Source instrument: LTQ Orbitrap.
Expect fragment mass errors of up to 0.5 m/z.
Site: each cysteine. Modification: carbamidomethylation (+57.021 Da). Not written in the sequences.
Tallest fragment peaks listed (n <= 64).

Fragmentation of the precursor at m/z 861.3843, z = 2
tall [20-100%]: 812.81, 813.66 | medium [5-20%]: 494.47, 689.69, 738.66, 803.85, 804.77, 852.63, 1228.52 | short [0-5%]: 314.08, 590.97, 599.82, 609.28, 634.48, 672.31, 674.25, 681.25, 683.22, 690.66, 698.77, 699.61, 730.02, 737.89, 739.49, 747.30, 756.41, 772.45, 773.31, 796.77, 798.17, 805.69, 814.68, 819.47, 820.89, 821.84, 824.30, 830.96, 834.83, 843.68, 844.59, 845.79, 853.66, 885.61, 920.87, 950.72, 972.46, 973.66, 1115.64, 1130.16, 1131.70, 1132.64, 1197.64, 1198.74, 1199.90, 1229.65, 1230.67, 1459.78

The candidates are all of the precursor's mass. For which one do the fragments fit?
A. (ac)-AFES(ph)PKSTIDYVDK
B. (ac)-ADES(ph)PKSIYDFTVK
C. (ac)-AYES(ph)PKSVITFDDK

B fits best. For the b and y ions, the match counts are 5 for A, 13 for B and 6 for C.

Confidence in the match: 0.98
Peak identities:
  494.47 y4
  689.69 b12-98^2
  747.30 y12^2
  812.81 precursor-98^2
  852.63 precursor-18^2
  972.46 y8
  973.66 y8 13C
  1197.64 y10
  1228.52 b10
  1229.65 b10 13C